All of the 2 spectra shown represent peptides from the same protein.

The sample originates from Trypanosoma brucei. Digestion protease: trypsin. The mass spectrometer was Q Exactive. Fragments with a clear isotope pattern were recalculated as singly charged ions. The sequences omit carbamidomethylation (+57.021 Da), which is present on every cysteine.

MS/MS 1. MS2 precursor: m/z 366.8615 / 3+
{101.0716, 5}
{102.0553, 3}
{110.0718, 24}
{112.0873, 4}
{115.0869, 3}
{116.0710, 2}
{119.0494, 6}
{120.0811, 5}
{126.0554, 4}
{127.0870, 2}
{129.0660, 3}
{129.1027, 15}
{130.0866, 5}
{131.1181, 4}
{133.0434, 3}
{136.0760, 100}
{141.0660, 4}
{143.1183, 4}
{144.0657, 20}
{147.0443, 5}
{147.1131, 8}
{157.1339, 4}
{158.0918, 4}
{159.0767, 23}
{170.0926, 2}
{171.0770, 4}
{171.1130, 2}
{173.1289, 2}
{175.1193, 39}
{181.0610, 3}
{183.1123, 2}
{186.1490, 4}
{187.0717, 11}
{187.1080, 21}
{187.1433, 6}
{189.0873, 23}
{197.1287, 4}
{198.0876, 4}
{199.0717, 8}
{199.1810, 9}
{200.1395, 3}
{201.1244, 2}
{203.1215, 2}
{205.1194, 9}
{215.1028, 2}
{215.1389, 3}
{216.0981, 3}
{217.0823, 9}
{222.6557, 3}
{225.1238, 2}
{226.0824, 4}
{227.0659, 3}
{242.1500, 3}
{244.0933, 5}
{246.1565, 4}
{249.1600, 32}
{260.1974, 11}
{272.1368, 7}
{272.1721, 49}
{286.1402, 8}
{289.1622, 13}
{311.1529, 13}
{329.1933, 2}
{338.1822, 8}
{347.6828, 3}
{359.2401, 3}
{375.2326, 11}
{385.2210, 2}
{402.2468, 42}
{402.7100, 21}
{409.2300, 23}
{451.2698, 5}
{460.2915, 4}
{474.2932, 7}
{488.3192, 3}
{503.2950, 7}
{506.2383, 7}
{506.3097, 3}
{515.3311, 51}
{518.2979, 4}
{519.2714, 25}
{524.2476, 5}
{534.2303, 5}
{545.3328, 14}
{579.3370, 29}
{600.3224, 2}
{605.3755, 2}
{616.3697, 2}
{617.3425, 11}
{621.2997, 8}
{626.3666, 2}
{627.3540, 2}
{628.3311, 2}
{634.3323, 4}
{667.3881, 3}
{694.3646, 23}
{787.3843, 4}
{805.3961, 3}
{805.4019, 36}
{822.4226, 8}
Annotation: 175.1193: y1 +R | 272.1721: y2 +P | 409.2300: y3 +H | 205.1194: y3^2+ | 579.3370: y5 +GL | 694.3646: y6 +D | 347.6828: y6^2+ | 822.4226: y7 +Q | 158.0918: y1-NH3 | 805.3961: y7-NH3 | 402.7100: y7-H2O^2+ | 249.1600: a2 | 286.1402: internal DGL | 101.0716: imm(Q) | 110.0718: imm(H) | 112.0873: imm(R-NH3) | 136.0760: imm(Y)
Sequence: YIQDGLHPR (99%)

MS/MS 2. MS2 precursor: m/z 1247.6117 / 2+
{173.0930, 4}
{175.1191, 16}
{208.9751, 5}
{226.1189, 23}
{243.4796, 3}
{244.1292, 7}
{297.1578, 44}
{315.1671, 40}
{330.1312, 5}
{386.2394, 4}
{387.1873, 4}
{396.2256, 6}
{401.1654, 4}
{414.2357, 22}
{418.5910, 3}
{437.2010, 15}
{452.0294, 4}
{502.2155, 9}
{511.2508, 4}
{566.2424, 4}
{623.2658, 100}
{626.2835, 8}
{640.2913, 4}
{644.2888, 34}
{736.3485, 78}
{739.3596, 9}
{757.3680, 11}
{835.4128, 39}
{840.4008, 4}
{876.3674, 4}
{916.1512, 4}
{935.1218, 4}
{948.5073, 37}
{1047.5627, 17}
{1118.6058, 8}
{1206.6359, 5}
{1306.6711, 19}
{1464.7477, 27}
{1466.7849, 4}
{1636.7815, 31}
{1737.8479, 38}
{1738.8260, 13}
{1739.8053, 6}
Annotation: 175.1191: y1 +R | 437.2010: y3 +MM | 566.2424: y4 +E | 623.2658: y5 +G | 736.3485: y6 +I | 835.4128: y7 +V | 948.5073: y8 +L | 1047.5627: y9 +V | 1118.6058: y10 +A | 1306.6711: y12 +TS | 1464.7477: y14 +GT | 1636.7815: y16 +GD | 1737.8479: y17 +T | 244.1292: b3 +AAT | 315.1671: b4 +A | 414.2357: b5 +V | 644.2888: b7 +DD | 757.3680: b8 +I | 226.1189: b3-H2O | 297.1578: b4-H2O | 396.2256: b5-H2O | 511.2508: b6-H2O | 626.2835: b7-H2O | 739.3596: b8-H2O | 840.4008: b9-H2O | 386.2394: a5 | 173.0930: internal AT | 330.1312: internal VDD | 387.1873: internal TAVD | 401.1654: internal AVDD
Sequence: AATAVDDITGDGTTSAVLVIGEMMR (99%)

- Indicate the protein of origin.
  T-complex protein 1, zeta subunit, putative (Tb11.02.0750, Q386I7).

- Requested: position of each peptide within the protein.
  AATAVDDITGDGTTSAVLVIGEMMR (82-106), YIQDGLHPR (111-119).

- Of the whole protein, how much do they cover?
  Coverage: 34 of 544 residues, 6%.